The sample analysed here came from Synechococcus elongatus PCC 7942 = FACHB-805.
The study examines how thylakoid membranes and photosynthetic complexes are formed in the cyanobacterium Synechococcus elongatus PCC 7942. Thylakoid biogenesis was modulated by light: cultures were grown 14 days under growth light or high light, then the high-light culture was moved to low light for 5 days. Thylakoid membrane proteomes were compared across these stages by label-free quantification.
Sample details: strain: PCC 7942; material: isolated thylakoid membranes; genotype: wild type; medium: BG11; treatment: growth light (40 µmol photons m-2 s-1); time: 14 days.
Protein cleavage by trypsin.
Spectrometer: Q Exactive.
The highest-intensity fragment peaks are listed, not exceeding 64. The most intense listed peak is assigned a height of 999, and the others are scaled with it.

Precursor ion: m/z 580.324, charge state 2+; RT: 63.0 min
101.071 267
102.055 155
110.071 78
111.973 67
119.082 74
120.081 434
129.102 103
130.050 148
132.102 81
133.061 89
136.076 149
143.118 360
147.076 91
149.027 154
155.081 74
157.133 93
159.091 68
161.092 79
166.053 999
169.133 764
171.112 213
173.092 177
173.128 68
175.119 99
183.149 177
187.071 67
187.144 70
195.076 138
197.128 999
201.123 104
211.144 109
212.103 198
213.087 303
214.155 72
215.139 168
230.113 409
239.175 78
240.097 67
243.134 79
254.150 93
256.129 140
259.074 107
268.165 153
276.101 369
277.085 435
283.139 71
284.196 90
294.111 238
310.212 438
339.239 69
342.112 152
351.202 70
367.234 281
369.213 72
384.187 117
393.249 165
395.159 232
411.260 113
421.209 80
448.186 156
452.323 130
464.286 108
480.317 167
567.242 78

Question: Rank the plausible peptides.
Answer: LGIPVITATQM[Oxidation], 0.99

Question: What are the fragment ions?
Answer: {"imm(Q)": 101.071, "y1-CH4SO": 102.055, "a2": 143.118, "y1": 166.053, "b2": 171.112, "y2-CH4SO": 230.113, "internal-GIP": 268.165, "y2-H2O": 276.101, "y2-NH3": 277.085, "b3": 284.196, "y2": 294.111, "internal-IPV": 310.212, "internal-GIPV": 367.234, "y3": 395.159, "internal-PVIT": 411.260, "y4-H2O": 448.186, "a5": 452.323, "b5": 480.317, "y5": 567.242}

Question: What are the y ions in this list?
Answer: y1, y2, y3 and y5.